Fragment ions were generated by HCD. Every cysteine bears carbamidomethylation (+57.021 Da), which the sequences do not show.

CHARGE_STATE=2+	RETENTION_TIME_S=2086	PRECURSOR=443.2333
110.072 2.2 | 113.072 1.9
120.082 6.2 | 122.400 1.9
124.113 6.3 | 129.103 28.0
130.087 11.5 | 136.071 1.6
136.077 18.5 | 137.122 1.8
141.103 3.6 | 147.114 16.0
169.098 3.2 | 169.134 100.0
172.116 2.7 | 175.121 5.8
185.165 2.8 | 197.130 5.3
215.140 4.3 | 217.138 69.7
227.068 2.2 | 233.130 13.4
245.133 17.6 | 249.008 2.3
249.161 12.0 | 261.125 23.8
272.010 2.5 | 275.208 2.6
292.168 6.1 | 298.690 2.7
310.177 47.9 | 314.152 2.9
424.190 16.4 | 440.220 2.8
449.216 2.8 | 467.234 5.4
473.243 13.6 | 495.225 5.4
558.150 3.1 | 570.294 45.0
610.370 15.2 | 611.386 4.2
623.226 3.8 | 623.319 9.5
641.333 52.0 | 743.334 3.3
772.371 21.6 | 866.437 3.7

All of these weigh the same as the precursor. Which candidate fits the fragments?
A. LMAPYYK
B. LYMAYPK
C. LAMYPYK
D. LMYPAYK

A
Matched b and y ions stand at 7 for A, 2 for B, 4 for C and 5 for D.

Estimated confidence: 0.99
Explained peaks: [(147.114, "y1"), (310.177, "y2"), (473.243, "y3"), (570.294, "y4"), (641.333, "y5"), (772.371, "y6"), (245.133, "b2"), (129.103, "y1-H2O"), (130.087, "y1-NH3"), (292.168, "y2-H2O"), (217.138, "a2"), (141.103, "int. AP-CO"), (169.098, "int. AP"), (233.130, "int. PY-CO"), (261.125, "int. PY"), (424.190, "int. PYY"), (495.225, "int. APYY"), (136.077, "imm(Y)")]